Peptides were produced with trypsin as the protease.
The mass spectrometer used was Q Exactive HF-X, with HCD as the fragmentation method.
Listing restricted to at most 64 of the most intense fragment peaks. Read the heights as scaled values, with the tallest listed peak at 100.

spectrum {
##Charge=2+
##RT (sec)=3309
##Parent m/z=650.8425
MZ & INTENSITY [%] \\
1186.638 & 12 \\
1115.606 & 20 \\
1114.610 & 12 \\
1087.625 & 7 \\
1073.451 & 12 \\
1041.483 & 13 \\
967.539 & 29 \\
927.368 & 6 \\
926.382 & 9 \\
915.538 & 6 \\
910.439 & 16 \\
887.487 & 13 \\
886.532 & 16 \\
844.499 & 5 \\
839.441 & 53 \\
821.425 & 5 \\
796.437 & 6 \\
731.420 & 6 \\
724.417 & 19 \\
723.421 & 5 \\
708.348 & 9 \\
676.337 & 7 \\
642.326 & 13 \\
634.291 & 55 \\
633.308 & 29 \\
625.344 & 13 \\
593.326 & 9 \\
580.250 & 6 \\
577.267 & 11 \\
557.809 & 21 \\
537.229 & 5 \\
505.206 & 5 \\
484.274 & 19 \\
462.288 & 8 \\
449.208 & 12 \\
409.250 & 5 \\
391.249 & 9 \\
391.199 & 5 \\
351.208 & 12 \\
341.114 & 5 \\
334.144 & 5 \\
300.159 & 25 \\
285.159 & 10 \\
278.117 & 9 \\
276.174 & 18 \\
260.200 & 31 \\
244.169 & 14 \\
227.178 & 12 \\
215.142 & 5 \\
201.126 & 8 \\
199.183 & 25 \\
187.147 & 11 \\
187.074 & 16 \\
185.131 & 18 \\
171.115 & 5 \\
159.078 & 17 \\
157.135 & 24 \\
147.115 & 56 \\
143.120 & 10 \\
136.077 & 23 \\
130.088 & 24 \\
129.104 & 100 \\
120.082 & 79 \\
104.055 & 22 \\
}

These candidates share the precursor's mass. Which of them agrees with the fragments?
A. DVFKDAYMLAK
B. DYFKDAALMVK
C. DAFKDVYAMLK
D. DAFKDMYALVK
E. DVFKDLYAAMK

Final answer: C, DAFKDVYAMLK. Ion types: b and y; matched: 4 for A, 2 for B, 16 for C, 11 for D and 2 for E.

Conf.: firm, 99%
Explained peaks:
104.055: immonium M
120.082: immonium F
129.104: y1-H2O
130.088: y1-NH3
136.077: immonium Y
147.115: y1
159.078: a2
187.074: b2
260.200: y2
276.174: int. FK
334.144: b3
391.199: int. FKD
449.208: int. DVYA
484.274: y8(2+)
557.809: y9(2+)
577.267: b5
593.326: y10(2+)
625.344: y5
642.326: parent-NH3(2+)
676.337: b6
724.417: y6
821.425: y7-H2O
839.441: y7
910.439: b8
967.539: y8
1041.483: b9
1114.610: y9